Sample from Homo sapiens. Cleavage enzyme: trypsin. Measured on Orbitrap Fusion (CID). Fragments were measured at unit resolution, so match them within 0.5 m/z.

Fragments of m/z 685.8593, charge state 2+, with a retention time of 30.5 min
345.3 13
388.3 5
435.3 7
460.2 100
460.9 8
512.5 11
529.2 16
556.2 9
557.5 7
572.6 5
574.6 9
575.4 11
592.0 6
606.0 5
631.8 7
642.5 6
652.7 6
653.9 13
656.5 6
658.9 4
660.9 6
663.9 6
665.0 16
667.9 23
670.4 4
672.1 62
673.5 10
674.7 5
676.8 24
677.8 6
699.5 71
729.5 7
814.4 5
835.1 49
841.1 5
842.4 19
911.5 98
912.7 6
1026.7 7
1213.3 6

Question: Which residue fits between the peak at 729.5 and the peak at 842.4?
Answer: The observed gap, 112.9, agrees with the residue mass of leucine or isoleucine (L/I), 113.1.

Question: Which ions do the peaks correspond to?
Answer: y5 at 642.5, y6 +G at 699.5, y8 +PD at 911.5, b2 +[+229.1629]-DD at 460.2, b3 +P at 557.5, b4 +D at 672.1, b5 +G at 729.5, b6 +I at 842.4, b1 or y2 at 345.3, y4 or a3 at 529.2, precursor-H2O^2 at 676.8

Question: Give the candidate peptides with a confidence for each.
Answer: [+229.1629]-DDPDGIPSK[+42.0106]R
Probability correct: 99%

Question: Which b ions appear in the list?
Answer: b2, b3, b4, b5 and b6.

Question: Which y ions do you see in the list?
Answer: y5, y6 and y8.

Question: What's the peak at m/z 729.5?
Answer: The identity of the m/z 729.5 peak is b5: the first 5 residues (DDPDG), charge 1+.